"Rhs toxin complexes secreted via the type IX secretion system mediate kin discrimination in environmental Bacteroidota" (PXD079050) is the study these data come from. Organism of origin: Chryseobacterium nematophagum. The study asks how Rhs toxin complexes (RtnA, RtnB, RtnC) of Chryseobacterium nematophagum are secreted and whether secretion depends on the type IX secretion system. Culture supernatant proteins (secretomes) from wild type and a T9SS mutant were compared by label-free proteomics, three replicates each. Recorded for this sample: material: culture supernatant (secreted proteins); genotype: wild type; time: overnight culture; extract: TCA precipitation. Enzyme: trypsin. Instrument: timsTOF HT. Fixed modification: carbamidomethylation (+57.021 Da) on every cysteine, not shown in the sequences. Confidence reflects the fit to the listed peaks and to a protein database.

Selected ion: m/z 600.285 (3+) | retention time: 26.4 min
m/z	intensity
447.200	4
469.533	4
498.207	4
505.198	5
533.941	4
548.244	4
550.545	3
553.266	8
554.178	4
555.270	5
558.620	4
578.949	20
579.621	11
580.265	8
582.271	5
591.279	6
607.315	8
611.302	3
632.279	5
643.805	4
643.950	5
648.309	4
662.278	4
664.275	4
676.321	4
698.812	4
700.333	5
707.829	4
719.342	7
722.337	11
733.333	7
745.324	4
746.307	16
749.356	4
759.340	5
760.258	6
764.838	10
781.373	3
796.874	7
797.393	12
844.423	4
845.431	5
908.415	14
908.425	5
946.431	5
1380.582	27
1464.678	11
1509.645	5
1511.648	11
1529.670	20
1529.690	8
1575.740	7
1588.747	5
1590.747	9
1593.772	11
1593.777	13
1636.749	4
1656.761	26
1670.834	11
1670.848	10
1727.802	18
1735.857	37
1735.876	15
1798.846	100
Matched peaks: 607.315 y5+ | 722.337 y6+ | 908.415 y7+ | 764.838 y12++ | 1656.761 y13+ | 1727.802 y14+ | 844.423 y7-CH4SO+ | 698.812 y11-NH3++ | 1464.678 y12-CH4SO+ | 1511.648 y12-NH3+ | 745.324 b7-H2O+ | 746.307 b7-NH3+ | 578.949 prec-CH4SO+++ | 1798.846 prec+
Suggested sequence: AAKDETM(+15.99)KWDM(+15.99)ELAK (0.90)
Mods: oxidation on M7 and oxidation on M11
Calculated monoisotopic mass: 1797.8277 Da
Explained intensity: 41%
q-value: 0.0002
Precursor neutral mass: 1797.833 Da
Order not shown by the fragments: D4-K8, M11-K15